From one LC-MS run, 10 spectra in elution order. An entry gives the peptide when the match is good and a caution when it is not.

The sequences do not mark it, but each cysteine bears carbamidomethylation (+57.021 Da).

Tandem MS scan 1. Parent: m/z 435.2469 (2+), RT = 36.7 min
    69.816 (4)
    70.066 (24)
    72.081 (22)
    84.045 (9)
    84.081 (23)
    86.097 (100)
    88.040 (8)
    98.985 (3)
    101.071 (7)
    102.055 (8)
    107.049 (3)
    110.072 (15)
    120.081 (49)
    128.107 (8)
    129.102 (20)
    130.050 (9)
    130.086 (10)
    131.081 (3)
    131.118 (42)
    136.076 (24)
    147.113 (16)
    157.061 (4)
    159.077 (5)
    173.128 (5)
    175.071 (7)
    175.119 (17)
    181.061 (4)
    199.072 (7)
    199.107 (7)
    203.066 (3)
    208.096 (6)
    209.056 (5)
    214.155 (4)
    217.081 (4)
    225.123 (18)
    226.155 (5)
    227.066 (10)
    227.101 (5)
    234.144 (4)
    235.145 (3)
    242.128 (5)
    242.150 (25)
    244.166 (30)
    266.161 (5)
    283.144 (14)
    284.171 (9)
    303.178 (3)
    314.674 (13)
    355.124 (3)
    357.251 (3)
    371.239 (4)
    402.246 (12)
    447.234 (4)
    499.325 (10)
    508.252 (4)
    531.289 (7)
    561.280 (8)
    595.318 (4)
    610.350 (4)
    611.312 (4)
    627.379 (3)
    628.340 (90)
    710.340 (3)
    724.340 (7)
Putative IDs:
  LQPEVQR - likely, 80%
Peak assignments:
- 175.119: y1
- 303.178: y2
- 402.246: y3
- 531.289: y4
- 628.340: y5
- 314.674: y5++
- 242.150: b2
- 611.312: y5-NH3
- 225.123: b2-NH3
- 214.155: a2
- 199.107: int PE-CO
- 227.101: int PE
- 70.066: imm(P)
- 72.081: imm(V)
- 84.045: imm(E-H2O)
- 86.097: imm(L/I)
- 101.071: imm(Q)
- 102.055: imm(E)

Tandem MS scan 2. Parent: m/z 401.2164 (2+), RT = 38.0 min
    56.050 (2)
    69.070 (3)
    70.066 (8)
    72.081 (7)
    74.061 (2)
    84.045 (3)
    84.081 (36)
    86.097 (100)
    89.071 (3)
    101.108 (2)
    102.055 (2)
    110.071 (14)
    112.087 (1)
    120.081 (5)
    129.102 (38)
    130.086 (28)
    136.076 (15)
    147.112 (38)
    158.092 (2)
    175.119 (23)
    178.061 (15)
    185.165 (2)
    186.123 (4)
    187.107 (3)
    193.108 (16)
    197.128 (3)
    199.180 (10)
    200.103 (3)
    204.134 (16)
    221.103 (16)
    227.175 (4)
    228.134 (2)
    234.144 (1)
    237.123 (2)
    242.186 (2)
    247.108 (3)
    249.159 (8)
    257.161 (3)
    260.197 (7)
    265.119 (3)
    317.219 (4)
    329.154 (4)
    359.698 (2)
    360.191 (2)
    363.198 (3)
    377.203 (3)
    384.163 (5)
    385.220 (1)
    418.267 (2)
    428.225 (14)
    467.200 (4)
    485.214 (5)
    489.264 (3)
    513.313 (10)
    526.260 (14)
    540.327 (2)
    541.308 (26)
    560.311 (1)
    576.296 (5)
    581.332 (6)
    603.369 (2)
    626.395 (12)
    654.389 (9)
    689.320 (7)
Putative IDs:
  [Delta:H(2)C(2)]-GHYTIGK - very likely, 90%
Error: +0.2 ppm | Intensity explained: 61%
Peak assignments:
- 147.112: y1
- 204.134: y2
- 317.219: y3
- 418.267: y4
- 581.332: y5
- 359.698: y6++
- 84.045: b1
- 221.103: b2
- 384.163: b3
- 485.214: b4
- 129.102: y1-H2O
- 130.086: y1-NH3
- 186.123: y2-H2O
- 187.107: y2-NH3
- 467.200: b4-H2O
- 56.050: a1
- 193.108: a2
- 237.123: int YT-CO
- 247.108: int YT-H2O
- 265.119: int YT
- 74.061: imm(T)
- 84.081: imm(K-NH3)
- 86.097: imm(L/I)
- 101.108: imm(K)
- 110.071: imm(H)
- 136.076: imm(Y)

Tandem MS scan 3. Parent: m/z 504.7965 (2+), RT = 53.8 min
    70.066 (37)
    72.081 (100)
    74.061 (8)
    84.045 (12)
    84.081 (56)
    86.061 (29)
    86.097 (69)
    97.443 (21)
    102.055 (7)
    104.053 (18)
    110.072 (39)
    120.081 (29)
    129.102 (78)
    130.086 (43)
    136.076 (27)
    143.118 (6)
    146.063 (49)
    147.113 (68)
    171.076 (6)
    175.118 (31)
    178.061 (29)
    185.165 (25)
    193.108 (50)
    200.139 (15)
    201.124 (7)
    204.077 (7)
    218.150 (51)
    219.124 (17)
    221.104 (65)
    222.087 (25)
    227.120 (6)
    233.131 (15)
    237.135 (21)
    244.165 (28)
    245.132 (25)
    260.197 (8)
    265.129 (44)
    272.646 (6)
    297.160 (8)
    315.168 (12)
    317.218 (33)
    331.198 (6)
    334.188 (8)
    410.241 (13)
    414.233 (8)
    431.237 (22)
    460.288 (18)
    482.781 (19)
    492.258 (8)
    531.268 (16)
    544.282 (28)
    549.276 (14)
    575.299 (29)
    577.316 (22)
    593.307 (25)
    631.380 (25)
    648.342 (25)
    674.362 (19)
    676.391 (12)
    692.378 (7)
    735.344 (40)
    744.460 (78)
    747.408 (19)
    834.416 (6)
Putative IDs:
  [Delta:H(2)C(2)]-THINTVVAK - likely, 80%
Peak assignments:
- 147.113: y1
- 218.150: y2
- 317.218: y3
- 631.380: y6
- 744.460: y7
- 265.129: b2
- 492.258: b4
- 593.307: b5
- 297.160: b5++
- 692.378: b6
- 129.102: y1-H2O
- 130.086: y1-NH3
- 200.139: y2-H2O
- 201.124: y2-NH3
- 575.299: b5-H2O
- 674.362: b6-H2O
- 237.135: a2
- 315.168: int NTV
- 414.233: int NTVV
- 72.081: imm(V)
- 74.061: imm(T)
- 84.081: imm(K-NH3)
- 86.097: imm(L/I)
- 110.072: imm(H)

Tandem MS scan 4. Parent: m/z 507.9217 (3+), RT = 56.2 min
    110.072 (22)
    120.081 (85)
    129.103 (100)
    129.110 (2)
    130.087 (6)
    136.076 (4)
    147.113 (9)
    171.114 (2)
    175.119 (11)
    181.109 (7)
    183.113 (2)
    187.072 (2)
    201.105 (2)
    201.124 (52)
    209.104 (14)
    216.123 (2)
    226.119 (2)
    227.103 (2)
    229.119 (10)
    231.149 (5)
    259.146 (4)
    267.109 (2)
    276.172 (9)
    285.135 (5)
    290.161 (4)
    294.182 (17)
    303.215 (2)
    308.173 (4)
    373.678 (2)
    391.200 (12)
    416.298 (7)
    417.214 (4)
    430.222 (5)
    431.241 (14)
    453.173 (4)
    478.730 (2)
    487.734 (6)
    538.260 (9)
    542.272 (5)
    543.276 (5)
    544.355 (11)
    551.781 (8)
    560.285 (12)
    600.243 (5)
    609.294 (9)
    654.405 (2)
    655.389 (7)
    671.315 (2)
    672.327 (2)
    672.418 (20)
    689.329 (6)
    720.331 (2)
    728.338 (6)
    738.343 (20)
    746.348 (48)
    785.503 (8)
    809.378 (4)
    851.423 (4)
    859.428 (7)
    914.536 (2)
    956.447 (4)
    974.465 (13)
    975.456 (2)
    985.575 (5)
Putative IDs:
  ASLASLDSNPSTTEK selected as M+1 - long shot, 35%
Peak assignments:
- 147.113: y1
- 430.222: b5
- 859.428: b9
- 129.103: y1-H2O
- 130.087: y1-NH3

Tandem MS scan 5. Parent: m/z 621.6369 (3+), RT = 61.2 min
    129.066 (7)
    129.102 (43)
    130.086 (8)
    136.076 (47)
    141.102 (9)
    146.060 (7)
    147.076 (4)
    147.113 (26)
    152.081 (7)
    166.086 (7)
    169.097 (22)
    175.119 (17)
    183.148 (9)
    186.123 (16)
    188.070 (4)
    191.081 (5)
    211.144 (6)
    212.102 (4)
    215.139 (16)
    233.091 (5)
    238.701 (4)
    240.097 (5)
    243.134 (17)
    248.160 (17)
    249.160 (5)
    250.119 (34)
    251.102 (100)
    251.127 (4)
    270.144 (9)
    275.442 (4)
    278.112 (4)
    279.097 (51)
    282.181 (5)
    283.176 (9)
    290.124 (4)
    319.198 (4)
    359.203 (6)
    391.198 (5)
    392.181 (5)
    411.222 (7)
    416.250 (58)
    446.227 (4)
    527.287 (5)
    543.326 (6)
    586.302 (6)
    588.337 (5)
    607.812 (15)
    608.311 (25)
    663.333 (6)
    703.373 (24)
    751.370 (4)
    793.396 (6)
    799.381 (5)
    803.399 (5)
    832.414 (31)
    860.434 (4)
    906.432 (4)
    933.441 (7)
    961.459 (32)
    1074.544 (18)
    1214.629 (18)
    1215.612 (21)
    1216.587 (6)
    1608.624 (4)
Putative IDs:
  N[Deamidated]YLEQPGKECVQPATK - toss-up, 40%
  NYLEQPGKECVQ[Deamidated]PATK - long shot, 30%
  NYLEQ[Deamidated]PGKECVQPATK - long shot, 20%
The peaks do not settle the modification site.
Peak assignments (best match):
- 147.113: y1
- 248.160: y2
- 319.198: y3
- 416.250: y4
- 1214.629: y11
- 607.812: y11++
- 279.097: b2
- 392.181: b3
- 129.102: y1-H2O
- 130.086: y1-NH3
- 527.287: y5-NH3
- 663.333: y12-NH3++
- 251.102: a2
- 141.102: int PA-CO
- 169.097: int PA
- 186.123: int GK
- 215.139: int LE-CO
- 243.134: int LE
- 270.144: int PAT
- 283.176: int PGK
- 136.076: imm(Y)

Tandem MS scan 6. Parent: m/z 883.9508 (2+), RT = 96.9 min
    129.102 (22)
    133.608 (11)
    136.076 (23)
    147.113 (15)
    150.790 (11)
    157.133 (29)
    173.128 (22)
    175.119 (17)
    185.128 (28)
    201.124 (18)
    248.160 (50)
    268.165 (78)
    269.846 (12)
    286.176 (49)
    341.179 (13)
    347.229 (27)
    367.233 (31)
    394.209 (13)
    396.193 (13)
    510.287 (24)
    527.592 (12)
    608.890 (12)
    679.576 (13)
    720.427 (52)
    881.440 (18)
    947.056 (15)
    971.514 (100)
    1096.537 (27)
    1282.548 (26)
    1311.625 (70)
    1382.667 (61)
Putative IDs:
  AITVASQTN[Deamidated]CPLYVTK - very likely, 95%
Error: -2.8 ppm | Intensity explained: 69%
Peak assignments:
- 147.113: y1
- 248.160: y2
- 347.229: y3
- 510.287: y4
- 720.427: y6
- 1096.537: y9
- 1311.625: y11
- 1382.667: y12
- 185.128: b2
- 286.176: b3
- 129.102: y1-H2O
- 268.165: b3-H2O
- 367.233: b4-H2O
- 157.133: a2
- 173.128: int TV-CO
- 201.124: int TV
- 136.076: imm(Y)

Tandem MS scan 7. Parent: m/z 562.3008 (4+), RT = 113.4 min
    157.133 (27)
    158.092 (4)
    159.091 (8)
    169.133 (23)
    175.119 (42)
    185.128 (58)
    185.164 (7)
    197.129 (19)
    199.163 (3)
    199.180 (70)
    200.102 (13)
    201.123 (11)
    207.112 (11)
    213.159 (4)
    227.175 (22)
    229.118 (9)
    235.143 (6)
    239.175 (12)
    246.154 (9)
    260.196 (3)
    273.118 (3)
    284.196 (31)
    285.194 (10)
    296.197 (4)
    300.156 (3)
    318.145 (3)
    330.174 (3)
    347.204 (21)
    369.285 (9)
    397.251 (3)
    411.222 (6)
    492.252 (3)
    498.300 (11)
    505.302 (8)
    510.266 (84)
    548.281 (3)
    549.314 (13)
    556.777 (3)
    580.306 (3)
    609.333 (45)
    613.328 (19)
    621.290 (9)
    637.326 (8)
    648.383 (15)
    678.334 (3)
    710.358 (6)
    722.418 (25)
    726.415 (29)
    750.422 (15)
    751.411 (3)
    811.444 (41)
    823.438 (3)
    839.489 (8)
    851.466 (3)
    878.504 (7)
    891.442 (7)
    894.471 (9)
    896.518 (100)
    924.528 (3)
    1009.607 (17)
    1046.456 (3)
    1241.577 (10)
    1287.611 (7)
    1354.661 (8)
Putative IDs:
  LAVPVVDHKN[Deamidated]GTYELVYTAR - very likely, 90%
Error: -0.1 ppm | Intensity explained: 38%
Peak assignments:
- 175.119: y1
- 246.154: y2
- 347.204: y3
- 510.266: y4
- 609.333: y5
- 722.418: y6
- 851.466: y7
- 1287.611: y11
- 185.128: b2
- 284.196: b3
- 158.092: y1-NH3
- 330.174: y3-NH3
- 492.252: y4-H2O
- 157.133: a2
- 296.197: int VPV
- 411.222: int PVVD
- 548.281: int PVVDH

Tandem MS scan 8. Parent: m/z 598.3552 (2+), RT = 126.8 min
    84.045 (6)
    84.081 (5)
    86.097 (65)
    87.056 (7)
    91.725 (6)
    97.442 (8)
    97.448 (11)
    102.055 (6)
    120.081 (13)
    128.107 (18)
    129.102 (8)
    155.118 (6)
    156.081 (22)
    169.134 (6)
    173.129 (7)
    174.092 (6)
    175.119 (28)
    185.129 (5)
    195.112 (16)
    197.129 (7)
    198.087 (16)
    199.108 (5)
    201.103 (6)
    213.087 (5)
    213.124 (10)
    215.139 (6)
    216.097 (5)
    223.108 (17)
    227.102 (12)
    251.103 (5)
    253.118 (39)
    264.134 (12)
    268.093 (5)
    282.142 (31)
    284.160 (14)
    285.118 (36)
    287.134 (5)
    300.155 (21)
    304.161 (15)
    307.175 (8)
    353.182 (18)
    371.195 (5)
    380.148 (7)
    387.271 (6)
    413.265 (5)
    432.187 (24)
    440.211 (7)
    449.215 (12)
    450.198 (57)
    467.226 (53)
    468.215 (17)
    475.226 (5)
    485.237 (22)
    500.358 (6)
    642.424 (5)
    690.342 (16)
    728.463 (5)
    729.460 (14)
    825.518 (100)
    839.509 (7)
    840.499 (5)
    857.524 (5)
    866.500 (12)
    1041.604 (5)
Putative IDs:
  [Acetyl]-LGSAPEVLLVR - very likely, 85%
Error: -1.2 ppm | Intensity explained: 39%
Peak assignments:
- 175.119: y1
- 387.271: y3
- 500.358: y4
- 728.463: y6
- 825.518: y7
- 413.265: y7++
- 213.124: b2
- 300.155: b3
- 371.195: b4
- 195.112: b2-H2O
- 282.142: b3-H2O
- 353.182: b4-H2O
- 128.107: a1
- 185.129: a2
- 198.087: int GSA-H2O
- 216.097: int GSA
- 84.045: imm(E-H2O)
- 86.097: imm(L/I)
- 102.055: imm(E)

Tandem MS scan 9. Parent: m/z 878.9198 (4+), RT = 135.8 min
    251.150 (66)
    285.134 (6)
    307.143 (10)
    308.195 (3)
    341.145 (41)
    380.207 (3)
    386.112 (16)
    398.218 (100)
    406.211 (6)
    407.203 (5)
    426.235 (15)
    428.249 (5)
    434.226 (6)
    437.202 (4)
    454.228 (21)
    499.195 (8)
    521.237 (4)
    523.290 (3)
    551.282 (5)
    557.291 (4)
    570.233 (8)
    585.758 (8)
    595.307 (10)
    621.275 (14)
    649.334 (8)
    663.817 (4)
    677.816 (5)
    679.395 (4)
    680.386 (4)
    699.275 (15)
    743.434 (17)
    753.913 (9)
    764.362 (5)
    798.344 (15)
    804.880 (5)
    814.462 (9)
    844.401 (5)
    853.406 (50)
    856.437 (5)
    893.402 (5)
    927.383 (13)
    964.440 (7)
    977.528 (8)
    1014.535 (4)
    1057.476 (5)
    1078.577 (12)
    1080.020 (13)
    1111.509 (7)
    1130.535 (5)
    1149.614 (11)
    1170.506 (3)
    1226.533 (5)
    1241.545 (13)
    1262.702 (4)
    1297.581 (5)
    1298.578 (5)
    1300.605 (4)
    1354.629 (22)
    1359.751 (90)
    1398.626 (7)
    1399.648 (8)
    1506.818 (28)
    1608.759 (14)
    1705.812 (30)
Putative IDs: not identified

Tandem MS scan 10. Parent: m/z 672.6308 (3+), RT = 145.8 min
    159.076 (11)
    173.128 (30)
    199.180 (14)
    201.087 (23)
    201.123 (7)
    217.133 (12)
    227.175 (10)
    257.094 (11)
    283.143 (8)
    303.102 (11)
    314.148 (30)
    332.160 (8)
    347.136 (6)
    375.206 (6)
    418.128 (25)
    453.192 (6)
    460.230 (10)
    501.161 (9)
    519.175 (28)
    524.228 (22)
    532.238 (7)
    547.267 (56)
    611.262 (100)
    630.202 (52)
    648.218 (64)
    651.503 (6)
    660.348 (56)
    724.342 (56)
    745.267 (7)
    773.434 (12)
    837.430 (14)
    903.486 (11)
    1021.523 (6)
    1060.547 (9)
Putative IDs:
  [Acetyl]-MEDTEPFSAELLSAMM[Oxidation]R - toss-up, 50%
  [Acetyl]-MEDTEPFSAELLSAM[Oxidation]MR - toss-up, 40%
The peaks do not settle the modification site.
Peak assignments (best match):
- 453.192: y3
- 524.228: y4
- 611.262: y5
- 724.342: y6
- 837.430: y7
- 303.102: b2
- 418.128: b3
- 519.175: b4
- 648.218: b5
- 745.267: b6
- 460.230: y4-CH4SO
- 547.267: y5-CH4SO
- 660.348: y6-CH4SO
- 773.434: y7-CH4SO
- 1060.547: y10-CH4SO
- 501.161: b4-H2O
- 630.202: b5-H2O
- 159.076: int SA
- 173.128: int LS-CO
- 199.180: int LL-CO
- 201.087: int AE
- 201.123: int LS
- 227.175: int LL
- 314.148: int PFS-H2O
- 332.160: int PFS
- 532.238: int PFSAE

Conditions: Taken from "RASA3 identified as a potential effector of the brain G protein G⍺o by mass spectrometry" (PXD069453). Origin (species): Mus musculus. Sample conditions: material: whole brain lysate immunoprecipitate; treatment: anti-Gαo IP, GTPγS; dose: 100 µM nucleotide; extract: gel plug in-gel tryptic digest. Proteolytic enzyme: trypsin. The mass spectrometer used was Q Exactive Plus, with HCD as the fragmentation method.